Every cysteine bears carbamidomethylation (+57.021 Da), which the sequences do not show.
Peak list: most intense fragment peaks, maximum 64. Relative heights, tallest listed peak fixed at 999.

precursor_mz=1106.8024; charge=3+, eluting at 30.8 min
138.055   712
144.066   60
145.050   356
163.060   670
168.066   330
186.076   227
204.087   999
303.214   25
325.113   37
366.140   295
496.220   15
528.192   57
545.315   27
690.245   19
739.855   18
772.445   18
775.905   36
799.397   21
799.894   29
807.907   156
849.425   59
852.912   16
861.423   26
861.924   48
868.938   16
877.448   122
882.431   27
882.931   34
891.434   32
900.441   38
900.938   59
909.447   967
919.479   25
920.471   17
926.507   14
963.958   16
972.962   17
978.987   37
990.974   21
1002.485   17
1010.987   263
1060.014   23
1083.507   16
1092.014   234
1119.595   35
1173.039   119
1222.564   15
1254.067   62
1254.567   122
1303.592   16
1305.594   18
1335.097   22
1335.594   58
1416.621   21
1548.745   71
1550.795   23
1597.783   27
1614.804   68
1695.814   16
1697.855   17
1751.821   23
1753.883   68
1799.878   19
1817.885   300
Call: FAN[Glycan:HexNAc2Hex8]YSIM[Oxidation]NLQNRK via the M+1 peak
Probability correct: 90%
Theoretical neutral mass: 3316.3797 Da; Explained intensity: 69%
Identified fragments: 303.214 (y2); 545.315 (y4); 772.445 (y6); 919.479 (y7); 1119.595 (y9); 496.220 (b4); 138.055 (ox HexNAc fragment); 144.066 (ox HexNAc fragment); 168.066 (ox HexNAc-2H2O); 186.076 (ox HexNAc-H2O); 204.087 (ox HexNAc); 366.140 (ox HexHexNAc); 528.192 (ox Hex2HexNAc); 807.907 (Y0^2); 909.447 (Y1^2); 1010.987 (Y2^2); 1092.014 (Y3^2); 1173.039 (Y4^2); 1254.067 (Y5^2); 1614.804 (Y0); 1817.885 (Y1); 1254.567 (Y5^2+i)

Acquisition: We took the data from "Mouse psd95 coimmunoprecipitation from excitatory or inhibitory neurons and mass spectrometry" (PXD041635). This sample is of Mus musculus origin. Protease for the digest: trypsin. Mass spectrometer LTQ, fragmentation HCD.